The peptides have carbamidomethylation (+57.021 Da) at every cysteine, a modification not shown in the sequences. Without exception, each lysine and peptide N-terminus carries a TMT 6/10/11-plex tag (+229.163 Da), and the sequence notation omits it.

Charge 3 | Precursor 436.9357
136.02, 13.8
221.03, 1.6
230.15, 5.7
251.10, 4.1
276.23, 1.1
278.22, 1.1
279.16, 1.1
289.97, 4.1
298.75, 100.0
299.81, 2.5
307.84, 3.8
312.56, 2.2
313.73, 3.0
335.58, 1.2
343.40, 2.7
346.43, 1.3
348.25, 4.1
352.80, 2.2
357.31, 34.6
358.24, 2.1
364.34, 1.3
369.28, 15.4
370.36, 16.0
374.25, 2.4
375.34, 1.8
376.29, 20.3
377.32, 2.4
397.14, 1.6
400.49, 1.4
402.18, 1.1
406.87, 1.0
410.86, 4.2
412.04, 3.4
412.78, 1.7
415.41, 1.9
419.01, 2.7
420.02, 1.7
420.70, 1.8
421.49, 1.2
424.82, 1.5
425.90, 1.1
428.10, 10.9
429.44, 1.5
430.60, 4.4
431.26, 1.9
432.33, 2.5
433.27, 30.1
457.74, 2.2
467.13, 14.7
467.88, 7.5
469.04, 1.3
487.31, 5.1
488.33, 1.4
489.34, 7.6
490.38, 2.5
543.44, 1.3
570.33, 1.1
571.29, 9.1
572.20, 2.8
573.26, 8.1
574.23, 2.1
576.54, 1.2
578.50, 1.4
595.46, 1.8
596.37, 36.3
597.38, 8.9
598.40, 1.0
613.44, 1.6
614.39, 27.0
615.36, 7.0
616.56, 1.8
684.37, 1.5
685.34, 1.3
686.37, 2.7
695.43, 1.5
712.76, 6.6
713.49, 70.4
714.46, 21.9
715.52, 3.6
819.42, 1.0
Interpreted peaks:
* 376.29 = y1
* 433.27 = y2
* 596.37 = y3
* 298.75 = y3(2+)
* 487.31 = b2
* 713.49 = b4
* 357.31 = b4(2+)
* 348.25 = b4-H2O(2+)
* 136.02 = Imm-Y
* 377.32 = y1 13C
* 488.33 = b2 13C
* 597.38 = y3 13C
* 714.46 = b4 13C
Best candidate: EQIIYGK
P(correct): 85%
Chemical formula: C55[13C]8H103N11[15N]2O16; Theoretical neutral mass: 1307.7855 Da; Share of listed intensity explained: 59%; Cleavages seen: 4 of 6; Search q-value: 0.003; Source protein: Growth/differentiation factor 8 (MSTN, O14793); Position in protein: 357-363

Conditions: The origin of the sample is Homo sapiens. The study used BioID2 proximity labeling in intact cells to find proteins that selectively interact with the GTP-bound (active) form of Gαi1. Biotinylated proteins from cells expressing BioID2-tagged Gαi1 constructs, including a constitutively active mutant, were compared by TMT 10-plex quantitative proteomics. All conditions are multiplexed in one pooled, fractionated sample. Peptides were generated by digestion with trypsin. The peptide ions were fragmented by CID; the mass spectrometer was Orbitrap Fusion. The fragment scans are low resolution (about ±0.5 m/z).